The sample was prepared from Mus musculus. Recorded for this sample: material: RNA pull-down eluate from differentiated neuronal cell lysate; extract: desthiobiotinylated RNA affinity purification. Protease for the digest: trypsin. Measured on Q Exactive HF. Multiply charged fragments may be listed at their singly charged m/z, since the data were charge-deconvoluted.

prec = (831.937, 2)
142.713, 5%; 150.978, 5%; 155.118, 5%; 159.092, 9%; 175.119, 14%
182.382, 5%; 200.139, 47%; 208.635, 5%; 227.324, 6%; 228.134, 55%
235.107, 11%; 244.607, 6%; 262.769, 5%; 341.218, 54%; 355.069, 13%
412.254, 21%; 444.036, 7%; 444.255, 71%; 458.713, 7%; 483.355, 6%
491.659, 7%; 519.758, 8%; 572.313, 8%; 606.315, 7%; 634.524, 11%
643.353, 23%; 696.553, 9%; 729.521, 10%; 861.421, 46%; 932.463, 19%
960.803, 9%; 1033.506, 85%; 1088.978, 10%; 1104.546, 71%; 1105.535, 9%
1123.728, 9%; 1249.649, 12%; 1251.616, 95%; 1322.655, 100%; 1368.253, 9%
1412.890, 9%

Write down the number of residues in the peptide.
16 residues in total.

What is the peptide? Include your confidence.
NLLAFATASMAQPATR 99%

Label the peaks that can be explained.
| m/z | ion |
|---|---|
| 175.119 | y1 |
| 444.255 | y4 |
| 572.313 | y5 |
| 643.353 | y6 |
| 861.421 | y8 |
| 932.463 | y9 |
| 1033.506 | y10 |
| 1104.546 | y11 |
| 1251.616 | y12 |
| 1322.655 | y13 |
| 228.134 | b2 |
| 341.218 | b3 |
| 412.254 | b4 |
| 200.139 | a2 |

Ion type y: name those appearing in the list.
y1, y4, y5, y6, y8, y9, y10, y11, y12 and y13.

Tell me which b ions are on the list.
b2, b3 and b4.

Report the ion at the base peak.
The ion y13 accounts for m/z 1322.655: the last 13 residues (AFATASMAQPATR), charge 1+.